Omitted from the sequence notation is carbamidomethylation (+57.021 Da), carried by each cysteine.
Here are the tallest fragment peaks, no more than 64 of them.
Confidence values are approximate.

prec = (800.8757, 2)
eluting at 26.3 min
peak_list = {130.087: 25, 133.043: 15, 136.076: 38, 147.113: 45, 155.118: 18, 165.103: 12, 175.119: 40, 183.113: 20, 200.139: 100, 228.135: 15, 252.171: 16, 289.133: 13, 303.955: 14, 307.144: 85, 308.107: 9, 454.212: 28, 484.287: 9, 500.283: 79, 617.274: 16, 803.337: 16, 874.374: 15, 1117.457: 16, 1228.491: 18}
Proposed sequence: NLKQDQAGEYFCK, 99%
Modified residues: only the fixed ones
Monoisotopic mass: 1599.7351 Da
Share of listed intensity explained: 70%
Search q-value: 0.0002
Annotated peaks: {"130.087": "y(1)-NH3", "133.043": "imm. C(cam)", "136.076": "imm. Y", "147.113": "y(1)", "200.139": "a(2)", "228.135": "b(2)", "289.133": "y(2)-H2O", "307.144": "y(2)", "308.107": "internal-FC", "454.212": "y(3)", "484.287": "b(4)", "617.274": "y(4)", "803.337": "y(6)", "874.374": "y(7)", "1117.457": "y(9)", "1228.491": "y(10)-NH3"}

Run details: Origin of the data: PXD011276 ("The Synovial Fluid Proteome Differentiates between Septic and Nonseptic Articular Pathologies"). Taxonomy: Equus caballus. Experimental condition: material: synovial fluid; health: osteochondrosis; extract: ProteoMiner low-abundance protein enrichment, on-bead tryptic digest. Digestion protease: trypsin. Which instrument? Q Exactive.